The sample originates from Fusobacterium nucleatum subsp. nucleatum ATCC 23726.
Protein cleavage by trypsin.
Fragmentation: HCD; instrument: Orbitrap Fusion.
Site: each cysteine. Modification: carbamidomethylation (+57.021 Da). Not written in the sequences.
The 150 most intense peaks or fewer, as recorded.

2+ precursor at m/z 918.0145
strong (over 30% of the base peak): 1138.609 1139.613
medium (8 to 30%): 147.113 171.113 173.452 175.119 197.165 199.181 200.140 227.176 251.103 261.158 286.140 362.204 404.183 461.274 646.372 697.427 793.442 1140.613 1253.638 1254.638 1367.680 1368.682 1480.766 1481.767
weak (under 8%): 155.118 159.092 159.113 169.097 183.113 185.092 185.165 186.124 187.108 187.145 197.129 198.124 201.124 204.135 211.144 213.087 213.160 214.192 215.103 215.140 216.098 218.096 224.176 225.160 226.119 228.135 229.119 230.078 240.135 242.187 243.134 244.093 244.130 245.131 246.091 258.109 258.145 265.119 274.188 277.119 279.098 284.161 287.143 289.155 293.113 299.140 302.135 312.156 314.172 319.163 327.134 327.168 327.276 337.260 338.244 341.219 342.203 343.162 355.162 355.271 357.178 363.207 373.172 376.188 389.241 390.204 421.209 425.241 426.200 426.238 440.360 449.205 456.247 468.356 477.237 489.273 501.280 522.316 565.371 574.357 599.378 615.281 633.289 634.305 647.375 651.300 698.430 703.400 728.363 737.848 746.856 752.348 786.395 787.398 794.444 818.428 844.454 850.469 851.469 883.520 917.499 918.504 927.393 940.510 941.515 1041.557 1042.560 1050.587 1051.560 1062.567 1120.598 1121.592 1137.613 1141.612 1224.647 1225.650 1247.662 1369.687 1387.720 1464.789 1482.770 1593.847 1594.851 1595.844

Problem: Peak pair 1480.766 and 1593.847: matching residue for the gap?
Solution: The difference is 113.081, which corresponds to leucine or isoleucine (L/I), residue mass 113.084.

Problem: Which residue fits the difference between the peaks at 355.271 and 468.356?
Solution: Subtraction gives 113.085, which matches the residue mass of leucine or isoleucine (L/I) (113.084).

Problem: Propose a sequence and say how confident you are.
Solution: KILLNDPTFFGAMLVR (confidence 99%)

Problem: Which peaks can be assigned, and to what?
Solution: y10 1138.609 | y10 13C 1139.613 | y10 13C2 1140.613 | y12 1367.680 | y12 13C 1368.682 | y1 175.119 | y13 1480.766 | y13 13C 1481.767 | y7 793.442 | y11 1253.638 | y6 646.372 | y11 13C 1254.638 | b6 697.427 | y14 13C 1594.851 | y8 940.510 | y14 1593.847 | b3-H2O 337.260 | b3 355.271 | y9 1041.557 | a2 214.192 | a3 327.276 | internal LLND 456.247 | y12 13C2 1369.687 | a4 440.360 | internal LLN 341.219 | internal LND 343.162 | y13 13C2 1482.770 | y7 13C 794.444 | b2-H2O 224.176 | y10 13C3 1141.612 | y10-NH3 1121.592 | b4 468.356 | y10-H2O 1120.598 | y8 13C 941.515 | b2 242.187 | b5-NH3 565.371 | b3-NH3 338.244 | y9 13C 1042.560 | y6 13C 647.375 | y14 13C2 1595.844 | b2-NH3 225.160 | b6 13C 698.430 | y2 274.188
Apparently also in the isolation window: GLDYYSSTVFEIVTNK/2 at m/z 918.46, with y1 147.113 | b2 171.113 | y2 261.158 | b3 286.140 | y3 362.204 | b4 449.205 | y4 461.274 | y5 574.357 | y6 703.400 | y7 850.469 | y9 1050.587 | y10 1137.613 | y11 1224.647 | y12 1387.720